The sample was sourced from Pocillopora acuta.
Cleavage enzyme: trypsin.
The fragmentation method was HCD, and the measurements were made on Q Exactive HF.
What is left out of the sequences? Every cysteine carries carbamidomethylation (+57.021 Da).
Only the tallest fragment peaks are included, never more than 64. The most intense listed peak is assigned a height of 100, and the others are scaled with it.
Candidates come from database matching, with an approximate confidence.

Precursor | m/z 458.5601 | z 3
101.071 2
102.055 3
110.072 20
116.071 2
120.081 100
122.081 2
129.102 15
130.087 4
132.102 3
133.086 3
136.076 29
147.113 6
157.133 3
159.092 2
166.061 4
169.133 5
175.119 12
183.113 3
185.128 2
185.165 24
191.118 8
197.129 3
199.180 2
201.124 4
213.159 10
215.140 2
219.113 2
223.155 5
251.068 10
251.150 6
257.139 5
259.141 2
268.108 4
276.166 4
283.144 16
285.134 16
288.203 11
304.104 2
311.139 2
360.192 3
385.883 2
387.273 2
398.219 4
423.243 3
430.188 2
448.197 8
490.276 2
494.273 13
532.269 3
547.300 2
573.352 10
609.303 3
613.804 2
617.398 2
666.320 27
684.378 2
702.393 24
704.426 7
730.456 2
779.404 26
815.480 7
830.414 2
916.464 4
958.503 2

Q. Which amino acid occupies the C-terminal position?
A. It is arginine (R).

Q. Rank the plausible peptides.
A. FYFHLGDAFTR - 99%

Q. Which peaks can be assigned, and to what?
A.
110.072,imm(H)
120.081,imm(F)
136.076,imm(Y)
175.119,y1+
191.118,internal AF-CO
219.113,internal AF
223.155,internal HL-CO
251.150,internal HL
257.139,internal FH-CO
259.141,y2-NH3+
276.166,y2+
283.144,a2+
285.134,internal FH
311.139,b2+
398.219,internal FHL
448.197,internal YFH
494.273,y4+
532.269,y9++
609.303,y5+
613.804,y10++
666.320,y6+
779.404,y7+
916.464,y8+

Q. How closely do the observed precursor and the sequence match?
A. From the calculated m/z, 458.5594, an error of +1.5 ppm follows.

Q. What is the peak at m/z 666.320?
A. The peak at m/z 666.320 comes from y6+, that is, the last 6 residues (GDAFTR), charge 1+.

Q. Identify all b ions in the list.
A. b2.